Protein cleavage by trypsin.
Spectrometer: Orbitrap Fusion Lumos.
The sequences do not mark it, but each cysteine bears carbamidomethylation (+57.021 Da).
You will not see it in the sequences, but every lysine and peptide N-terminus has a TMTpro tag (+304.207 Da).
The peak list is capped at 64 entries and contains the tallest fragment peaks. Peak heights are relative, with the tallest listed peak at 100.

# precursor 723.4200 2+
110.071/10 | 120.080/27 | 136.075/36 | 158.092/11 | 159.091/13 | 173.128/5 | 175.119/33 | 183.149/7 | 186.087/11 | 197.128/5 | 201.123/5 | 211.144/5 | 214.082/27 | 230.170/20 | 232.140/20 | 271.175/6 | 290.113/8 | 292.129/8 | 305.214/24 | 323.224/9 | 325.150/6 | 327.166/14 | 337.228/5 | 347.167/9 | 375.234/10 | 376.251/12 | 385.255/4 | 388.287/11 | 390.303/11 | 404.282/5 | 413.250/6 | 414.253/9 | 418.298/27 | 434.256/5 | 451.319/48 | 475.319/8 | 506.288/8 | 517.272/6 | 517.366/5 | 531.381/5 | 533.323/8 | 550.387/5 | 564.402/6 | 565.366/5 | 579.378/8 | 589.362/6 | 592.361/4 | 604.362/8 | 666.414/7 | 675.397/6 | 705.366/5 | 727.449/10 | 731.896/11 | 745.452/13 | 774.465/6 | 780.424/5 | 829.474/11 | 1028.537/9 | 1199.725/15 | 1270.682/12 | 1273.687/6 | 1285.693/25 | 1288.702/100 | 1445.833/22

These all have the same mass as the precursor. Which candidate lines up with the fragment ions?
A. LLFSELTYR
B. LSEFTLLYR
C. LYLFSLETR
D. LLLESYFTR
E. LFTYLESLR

Candidate E. b and y ions with a match: 4 for A, 3 for B, 3 for C, 4 for D and 8 for E.

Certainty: almost certain, 99%
Peak labels: {"y1": 175.119, "y3": 375.234, "y6": 780.424, "y8": 1028.537, "b1": 418.298, "b2": 565.366, "b3": 666.414, "b4": 829.474, "y1-NH3": 158.092, "y2-NH3": 271.175, "a1": 390.303, "parent": 1445.833, "Imm-F": 120.080, "Imm-Y": 136.075, "whole tag": 305.214}